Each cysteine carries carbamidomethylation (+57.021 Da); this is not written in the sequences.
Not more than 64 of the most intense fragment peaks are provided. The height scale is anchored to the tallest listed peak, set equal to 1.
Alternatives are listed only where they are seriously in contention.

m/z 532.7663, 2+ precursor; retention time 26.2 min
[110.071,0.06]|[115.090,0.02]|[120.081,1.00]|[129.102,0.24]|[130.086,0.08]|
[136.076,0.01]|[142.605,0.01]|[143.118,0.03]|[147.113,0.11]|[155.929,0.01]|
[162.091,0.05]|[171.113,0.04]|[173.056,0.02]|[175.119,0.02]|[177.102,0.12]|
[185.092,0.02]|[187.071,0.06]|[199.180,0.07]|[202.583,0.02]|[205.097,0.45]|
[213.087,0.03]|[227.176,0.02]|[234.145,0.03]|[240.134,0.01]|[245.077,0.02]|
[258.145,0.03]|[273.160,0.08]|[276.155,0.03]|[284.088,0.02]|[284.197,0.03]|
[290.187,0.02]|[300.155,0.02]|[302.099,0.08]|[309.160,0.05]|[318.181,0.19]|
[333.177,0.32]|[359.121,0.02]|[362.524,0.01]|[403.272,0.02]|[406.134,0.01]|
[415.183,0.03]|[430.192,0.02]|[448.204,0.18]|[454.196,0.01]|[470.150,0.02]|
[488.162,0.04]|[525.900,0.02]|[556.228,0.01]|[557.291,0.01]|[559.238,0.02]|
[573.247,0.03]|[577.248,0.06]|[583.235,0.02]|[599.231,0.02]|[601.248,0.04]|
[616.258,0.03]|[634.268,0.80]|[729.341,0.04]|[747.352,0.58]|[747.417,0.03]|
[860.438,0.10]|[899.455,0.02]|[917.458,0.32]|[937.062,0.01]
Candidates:
1. FGLLGEDGEK: very high
Molecular formula: C47H73N11O17; Monoisotopic mass: 1063.5186 Da; Error: -0.5 ppm; Share of listed intensity explained: 88%; Backbone bonds with an ion: 9 of 9; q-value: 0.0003; Observed mass: 1063.518 Da
Ion assignments:
120.081: immonium F
129.102: y1-H2O
130.086: y1-NH3
143.118: int. GL-CO
147.113: y1
171.113: int. GL
173.056: int. DG
177.102: a2
187.071: int. GE
199.180: int. LL-CO
205.097: b2
227.176: int. LL
245.077: int. ED
258.145: y2-H2O
276.155: y2
284.088: int. GED-H2O
284.197: int. GLL
290.187: a3
300.155: int. LGE
302.099: int. GED
318.181: b3
333.177: y3
359.121: int. GEDG
415.183: int. LGED
430.192: y4-H2O
448.204: y4
559.238: y5-H2O
577.248: y5
616.258: y6-H2O
634.268: y6
729.341: y7-H2O
747.352: y7
860.438: y8
899.455: y9-H2O
917.458: y9

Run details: Digestion was done with trypsin. Data were collected on Q Exactive.